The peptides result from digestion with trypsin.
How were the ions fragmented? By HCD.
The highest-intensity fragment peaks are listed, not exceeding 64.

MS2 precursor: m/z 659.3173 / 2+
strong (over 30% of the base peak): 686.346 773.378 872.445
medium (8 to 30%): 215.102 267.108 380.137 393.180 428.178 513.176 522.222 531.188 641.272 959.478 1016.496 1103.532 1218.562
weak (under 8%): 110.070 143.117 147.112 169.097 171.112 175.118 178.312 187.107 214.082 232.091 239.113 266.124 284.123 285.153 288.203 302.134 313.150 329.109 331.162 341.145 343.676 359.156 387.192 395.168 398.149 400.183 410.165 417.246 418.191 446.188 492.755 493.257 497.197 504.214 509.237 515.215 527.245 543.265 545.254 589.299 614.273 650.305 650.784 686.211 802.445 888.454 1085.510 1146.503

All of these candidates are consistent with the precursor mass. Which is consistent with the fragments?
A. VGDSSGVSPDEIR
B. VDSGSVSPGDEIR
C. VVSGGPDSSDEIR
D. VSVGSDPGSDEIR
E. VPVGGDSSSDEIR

Answer: B
b and y ion matches: 8 for A, 18 for B, 4 for C, 8 for D and 4 for E.

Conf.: very strong
Assignments: 773.378 = y(7), 686.346 = y(6), 872.445 = y(8), 1103.532 = y(11), 428.178 = b(5)-H2O, 1016.496 = y(10), 959.478 = y(9), 215.102 = b(2), 1218.562 = y(12), 288.203 = y(2), 187.107 = a(2), 527.245 = b(6)-H2O, 446.188 = b(5), 417.246 = y(3), 650.305 = p-H2O 2+, 232.091 = SGS internal, 302.134 = b(3), 418.191 = a(5), 175.118 = y(1), 343.676 = y(6) 2+, 331.162 = a(4), 543.265 = y(11)-H2O 2+, 614.273 = b(7)-H2O, 589.299 = y(5), 214.082 = SGS-H2O internal, 341.145 = b(4)-H2O, 359.156 = b(4), 284.123 = b(3)-H2O, 1085.510 = y(11)-H2O, 545.254 = b(6), 387.192 = y(7) 2+